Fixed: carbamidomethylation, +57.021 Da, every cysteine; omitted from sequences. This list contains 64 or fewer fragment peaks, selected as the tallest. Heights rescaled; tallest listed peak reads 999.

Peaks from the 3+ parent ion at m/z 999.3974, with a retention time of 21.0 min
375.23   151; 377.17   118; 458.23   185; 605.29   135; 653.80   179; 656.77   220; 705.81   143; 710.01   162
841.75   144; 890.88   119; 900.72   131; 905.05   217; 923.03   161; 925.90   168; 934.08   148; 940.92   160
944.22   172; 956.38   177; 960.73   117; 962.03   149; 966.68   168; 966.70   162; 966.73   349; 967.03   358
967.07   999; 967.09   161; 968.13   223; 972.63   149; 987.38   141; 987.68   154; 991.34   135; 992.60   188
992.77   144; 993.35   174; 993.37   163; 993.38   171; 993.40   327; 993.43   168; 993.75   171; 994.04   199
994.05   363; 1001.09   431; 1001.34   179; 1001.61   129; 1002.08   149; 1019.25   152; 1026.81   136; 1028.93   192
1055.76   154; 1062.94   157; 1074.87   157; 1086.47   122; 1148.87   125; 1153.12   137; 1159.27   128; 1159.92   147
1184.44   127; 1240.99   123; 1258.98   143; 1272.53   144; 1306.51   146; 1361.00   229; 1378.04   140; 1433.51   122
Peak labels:
y23^3 956.38
b9 1184.44
b10^2 +K 656.77
b14^2 890.88
p-H3PO4^3 966.73
p-H2O^3 993.40
p-H3PO4^3 13C 967.07
Putative peptide: EKEEKES[Phospho]EDKPEIEDVGS[Phospho]DEEEEK (low, 60%)
Neutral mass: 2995.170 Da

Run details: Sample species: Homo sapiens. Sample details: strain: HEK293T; material: cell lysate; extract: TiO2 phosphopeptide enrichment. Protein digestion was performed with trypsin.